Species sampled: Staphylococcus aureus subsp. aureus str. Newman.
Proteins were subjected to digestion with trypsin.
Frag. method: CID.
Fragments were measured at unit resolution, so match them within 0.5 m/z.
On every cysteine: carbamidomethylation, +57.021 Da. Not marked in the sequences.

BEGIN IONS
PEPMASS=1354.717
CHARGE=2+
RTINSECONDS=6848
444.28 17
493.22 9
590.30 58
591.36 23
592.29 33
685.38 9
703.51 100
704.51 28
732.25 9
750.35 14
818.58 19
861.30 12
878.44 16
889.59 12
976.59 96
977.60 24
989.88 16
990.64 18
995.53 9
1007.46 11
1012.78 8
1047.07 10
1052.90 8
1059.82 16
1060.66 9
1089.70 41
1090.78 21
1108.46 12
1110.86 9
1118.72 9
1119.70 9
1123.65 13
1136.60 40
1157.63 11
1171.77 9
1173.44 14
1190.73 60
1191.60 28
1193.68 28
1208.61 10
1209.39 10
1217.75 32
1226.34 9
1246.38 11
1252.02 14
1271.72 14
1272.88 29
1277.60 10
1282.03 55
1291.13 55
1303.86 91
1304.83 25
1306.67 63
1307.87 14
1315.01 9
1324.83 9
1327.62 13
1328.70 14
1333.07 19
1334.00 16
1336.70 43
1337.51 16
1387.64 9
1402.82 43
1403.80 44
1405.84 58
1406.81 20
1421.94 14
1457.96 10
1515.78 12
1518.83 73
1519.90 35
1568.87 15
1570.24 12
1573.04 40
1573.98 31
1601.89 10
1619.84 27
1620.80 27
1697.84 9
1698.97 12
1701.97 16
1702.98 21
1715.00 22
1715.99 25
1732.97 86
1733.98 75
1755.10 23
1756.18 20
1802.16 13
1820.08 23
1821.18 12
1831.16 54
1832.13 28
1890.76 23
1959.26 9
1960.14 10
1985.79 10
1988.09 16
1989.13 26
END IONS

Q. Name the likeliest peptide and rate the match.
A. KFNSDASKEEGIVLTISADLPFAQK (prob. 99%)

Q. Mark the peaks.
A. y4 493.22, y5 590.30, y6 703.51, y7 818.58, y8 889.59, y9 976.59, y10 1089.70, y11 1190.73, y12 1303.86, y13 1402.82, y15 1573.04, y16 1701.97, y17 1831.16, y18 1959.26, y24++ 1291.13, b5 592.29, b7 750.35, b8 878.44, b9 1007.46, b10 1136.60, b11 1193.68, b12 1306.67, b13 1405.84, b14 1518.83, b15 1619.84, b16 1732.97, b17 1820.08, y6-H2O 685.38, b15-H2O 1601.89, b16-H2O 1715.00, b19-H2O 1988.09, b19-NH3 1989.13, b24++ or y24-H2O++ 1282.03, y5 isotope 591.36, y6 isotope 704.51, y9 isotope 977.60, y10 isotope 1090.78, y11 isotope 1191.60, y12 isotope 1304.83, b12 isotope 1307.87, y13 isotope 1403.80, b13 isotope 1406.81, b14 isotope 1519.90, y15 isotope 1573.98, b15 isotope 1620.80, b16 isotope 1733.98, b17 isotope 1821.18, y17 isotope 1832.13, y18 isotope 1960.14

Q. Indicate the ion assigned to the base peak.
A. The peak at m/z 703.51 is y6: the last 6 residues (LPFAQK), charge 1+.

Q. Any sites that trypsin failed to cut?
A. Uncut after K1 and K8; total 2.

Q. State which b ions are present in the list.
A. b5, b7, b8, b9, b10, b11, b12, b13, b14, b15, b16 and b17.

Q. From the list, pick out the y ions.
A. y4, y5, y6, y7, y8, y9, y10, y11, y12, y13, y15, y16, y17, y18 and y24.